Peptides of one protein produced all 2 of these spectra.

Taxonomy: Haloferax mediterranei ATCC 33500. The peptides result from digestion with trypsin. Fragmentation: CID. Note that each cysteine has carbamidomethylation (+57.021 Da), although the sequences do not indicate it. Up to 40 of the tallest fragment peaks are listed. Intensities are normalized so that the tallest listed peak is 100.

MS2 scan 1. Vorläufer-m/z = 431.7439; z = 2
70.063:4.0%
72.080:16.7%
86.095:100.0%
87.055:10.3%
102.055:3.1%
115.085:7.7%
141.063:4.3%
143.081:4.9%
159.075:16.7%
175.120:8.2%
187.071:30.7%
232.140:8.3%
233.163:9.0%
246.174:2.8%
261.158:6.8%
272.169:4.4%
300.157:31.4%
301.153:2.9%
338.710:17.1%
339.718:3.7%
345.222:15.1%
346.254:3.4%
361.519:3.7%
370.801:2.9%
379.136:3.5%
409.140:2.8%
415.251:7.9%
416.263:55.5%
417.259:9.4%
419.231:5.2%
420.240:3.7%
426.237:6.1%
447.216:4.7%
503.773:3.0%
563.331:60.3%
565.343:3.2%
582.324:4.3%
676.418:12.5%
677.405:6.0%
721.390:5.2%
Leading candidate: ADLFALGR
P(correct): 0.98
Labelled peaks: immonium L/I 86.095; a2 159.075; y1 175.120; b2 187.071; y2 232.140; int(LF-CO) 233.163; int(LF) 261.158; b3 300.157; y6++ 338.710; y3 345.222; y4 416.263; a4 419.231; b4 447.216; y5 563.331; y6 676.418

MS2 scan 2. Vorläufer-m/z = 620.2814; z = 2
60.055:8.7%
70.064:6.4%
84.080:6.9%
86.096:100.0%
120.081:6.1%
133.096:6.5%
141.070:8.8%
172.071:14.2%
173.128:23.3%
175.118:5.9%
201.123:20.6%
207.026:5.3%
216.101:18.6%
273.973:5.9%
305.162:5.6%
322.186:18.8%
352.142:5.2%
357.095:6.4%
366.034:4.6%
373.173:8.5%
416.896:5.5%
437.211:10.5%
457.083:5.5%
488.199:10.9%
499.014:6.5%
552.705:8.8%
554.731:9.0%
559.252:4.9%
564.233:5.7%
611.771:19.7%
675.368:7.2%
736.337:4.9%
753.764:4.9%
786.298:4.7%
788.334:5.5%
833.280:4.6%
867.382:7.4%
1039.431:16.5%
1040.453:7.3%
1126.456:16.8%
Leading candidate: LSGDDDSLDFR
P(correct): 0.99
Labelled peaks: immonium L/I 86.096; immonium F 120.081; a2 173.128; y1 175.118; b2 201.123; y2-NH3 305.162; y2 322.186; b4 373.173; y3 437.211; b5 488.199; y10-H2O++ 554.731; parent-NH3++ 611.771; y7 867.382; y9 1039.431; y10 1126.456

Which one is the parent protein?
Actinobacteria/chloroflexi VLRF1 release factor domain-containing protein (HFX_2662, I3R7Y0).

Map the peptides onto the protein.
LSGDDDSLDFR (67-77), ADLFALGR (186-193).

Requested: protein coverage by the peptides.
Of the 308 residues in the protein, the peptides cover 19, or 6%.